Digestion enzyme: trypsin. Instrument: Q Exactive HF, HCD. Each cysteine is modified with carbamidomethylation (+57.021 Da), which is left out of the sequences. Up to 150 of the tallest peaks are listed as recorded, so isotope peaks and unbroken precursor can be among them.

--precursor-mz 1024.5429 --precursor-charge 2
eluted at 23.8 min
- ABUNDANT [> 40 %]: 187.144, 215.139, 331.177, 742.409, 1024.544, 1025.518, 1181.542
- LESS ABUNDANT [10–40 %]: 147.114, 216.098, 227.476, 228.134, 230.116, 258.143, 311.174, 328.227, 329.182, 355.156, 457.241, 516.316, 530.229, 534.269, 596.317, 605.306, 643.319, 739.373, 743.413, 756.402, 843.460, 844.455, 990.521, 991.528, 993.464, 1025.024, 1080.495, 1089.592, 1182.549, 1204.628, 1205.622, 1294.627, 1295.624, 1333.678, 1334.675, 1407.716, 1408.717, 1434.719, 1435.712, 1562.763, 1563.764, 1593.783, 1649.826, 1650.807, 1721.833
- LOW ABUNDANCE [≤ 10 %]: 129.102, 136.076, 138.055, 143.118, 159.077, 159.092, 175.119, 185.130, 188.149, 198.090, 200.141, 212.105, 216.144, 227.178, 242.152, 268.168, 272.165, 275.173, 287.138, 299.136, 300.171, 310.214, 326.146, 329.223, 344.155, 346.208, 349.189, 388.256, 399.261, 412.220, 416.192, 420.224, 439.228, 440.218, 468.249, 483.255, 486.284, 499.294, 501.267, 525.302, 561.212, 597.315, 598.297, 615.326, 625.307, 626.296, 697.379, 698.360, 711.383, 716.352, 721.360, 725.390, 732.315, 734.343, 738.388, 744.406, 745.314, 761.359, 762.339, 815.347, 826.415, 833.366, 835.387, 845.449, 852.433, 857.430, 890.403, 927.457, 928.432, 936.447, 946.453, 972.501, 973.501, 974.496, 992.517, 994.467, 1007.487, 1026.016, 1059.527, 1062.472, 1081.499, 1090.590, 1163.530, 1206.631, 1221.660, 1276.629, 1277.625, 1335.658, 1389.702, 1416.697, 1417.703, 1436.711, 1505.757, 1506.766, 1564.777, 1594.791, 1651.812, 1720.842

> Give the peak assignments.
147.114 = y1, 275.173 = y2, 388.256 = y3, 516.316 = y4, 742.409 = y6, 843.460 = y7, 990.521 = y8, 1089.592 = y9, 1204.628 = y10, 1333.678 = y11, 1434.719 = y12, 1505.757 = y13, 1562.763 = y14, 1649.826 = y15, 1720.842 = y16, 215.139 = b2, 328.227 = b3, 399.261 = b4, 129.102 = y1-H2O, 258.143 = y2-NH3, 499.294 = y4-NH3, 725.390 = y6-NH3, 973.501 = y8-NH3, 1416.697 = y12-H2O, 310.214 = b3-H2O, 525.302 = b6-H2O, 697.379 = b8-H2O, 187.144 = a2, 159.077 = internal AS, 185.130 = internal LA, 198.090 = internal ASG-H2O, 212.105 = internal GAT-H2O, 216.098 = internal ASG, 227.178 = internal IL, 230.116 = internal GAT, 242.152 = internal QL, 287.138 = internal ASGA, 329.182 = internal LASG, 468.249 = internal PEQL, 188.149 = a2 13C, 216.144 = b2 13C, 743.413 = y6 13C, 844.455 = y7 13C, 991.528 = y8 13C, 1090.590 = y9 13C, 1205.622 = y10 13C, 1206.631 = y10 13C2, 1334.675 = y11 13C, 1417.703 = y12-H2O 13C, 1435.712 = y12 13C, 1436.711 = y12 13C2, 1506.766 = y13 13C, 1563.764 = y14 13C, 1564.777 = y14 13C2, 1721.833 = y16 13C

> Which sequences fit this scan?
TILASGATEDVFTPEQLQK 90%